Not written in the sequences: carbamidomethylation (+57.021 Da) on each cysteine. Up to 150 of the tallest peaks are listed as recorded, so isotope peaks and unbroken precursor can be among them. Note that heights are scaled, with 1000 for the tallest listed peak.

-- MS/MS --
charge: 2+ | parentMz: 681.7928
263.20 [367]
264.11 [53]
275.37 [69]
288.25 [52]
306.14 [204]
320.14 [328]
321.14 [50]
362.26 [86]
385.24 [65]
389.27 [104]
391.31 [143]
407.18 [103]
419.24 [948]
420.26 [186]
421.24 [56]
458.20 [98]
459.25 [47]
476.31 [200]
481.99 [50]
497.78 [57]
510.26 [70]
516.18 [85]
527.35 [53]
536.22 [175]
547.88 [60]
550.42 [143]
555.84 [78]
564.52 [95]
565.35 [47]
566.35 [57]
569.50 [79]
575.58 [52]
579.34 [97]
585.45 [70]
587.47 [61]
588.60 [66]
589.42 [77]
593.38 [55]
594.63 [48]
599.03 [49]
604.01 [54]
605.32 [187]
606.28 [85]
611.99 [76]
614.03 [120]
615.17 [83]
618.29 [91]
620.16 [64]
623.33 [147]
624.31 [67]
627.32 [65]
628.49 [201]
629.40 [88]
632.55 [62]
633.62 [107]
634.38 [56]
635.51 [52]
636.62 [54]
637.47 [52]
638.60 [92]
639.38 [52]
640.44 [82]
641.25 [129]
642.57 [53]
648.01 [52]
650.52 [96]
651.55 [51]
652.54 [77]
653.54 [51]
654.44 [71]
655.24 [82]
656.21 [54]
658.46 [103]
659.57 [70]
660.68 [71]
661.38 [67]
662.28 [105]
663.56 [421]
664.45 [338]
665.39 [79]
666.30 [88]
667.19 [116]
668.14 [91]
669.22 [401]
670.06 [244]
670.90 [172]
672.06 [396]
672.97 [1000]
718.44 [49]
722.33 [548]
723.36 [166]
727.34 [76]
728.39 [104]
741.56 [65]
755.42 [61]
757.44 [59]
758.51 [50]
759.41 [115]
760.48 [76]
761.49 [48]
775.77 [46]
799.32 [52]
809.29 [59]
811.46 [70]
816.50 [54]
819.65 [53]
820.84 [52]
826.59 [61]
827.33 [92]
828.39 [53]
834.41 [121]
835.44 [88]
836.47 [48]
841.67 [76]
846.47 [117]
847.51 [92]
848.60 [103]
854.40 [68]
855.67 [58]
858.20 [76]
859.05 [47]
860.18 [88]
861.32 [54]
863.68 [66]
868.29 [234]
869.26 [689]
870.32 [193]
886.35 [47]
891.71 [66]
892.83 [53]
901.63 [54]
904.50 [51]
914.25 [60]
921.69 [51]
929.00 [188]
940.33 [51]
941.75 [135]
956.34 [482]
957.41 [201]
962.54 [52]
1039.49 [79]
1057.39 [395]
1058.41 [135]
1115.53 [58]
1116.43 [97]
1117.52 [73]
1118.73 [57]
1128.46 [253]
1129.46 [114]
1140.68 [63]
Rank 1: FSATSFWDDMR
Reliability: 0.99
Also possible: nothing close
Modified residues: none
Elemental formula: C61H83N15O19S
Precursor error: +0.0 ppm
Cleavages seen: 6 of 10
Neutral mass: 1361.571 Da
Stretches of unproven order: F1-S2, D8-R11
Peak annotations: 306.14 b3 or y2, 407.18 b4, 536.22 y4, 623.33 b6-H2O, 624.31 b6-H2O M+1, 641.25 b6, 672.97 p-H2O++, 722.33 y5, 723.36 y5 M+1, 827.33 b7, 828.39 b7 M+1, 869.26 y6, 870.32 y6 M+1, 956.34 y7, 957.41 y7 M+1, 1057.39 y8, 1058.41 y8 M+1, 1128.46 y9, 1129.46 y9 M+1

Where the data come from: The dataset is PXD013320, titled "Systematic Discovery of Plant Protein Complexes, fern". Sample species: Ceratopteris richardii. The sample: run type: fraction series; material: frond extract; extract: native extract, size exclusion chromatography. Digestion protease: trypsin. Spectra were acquired on Orbitrap Fusion. Expect fragment mass errors of up to 0.5 m/z.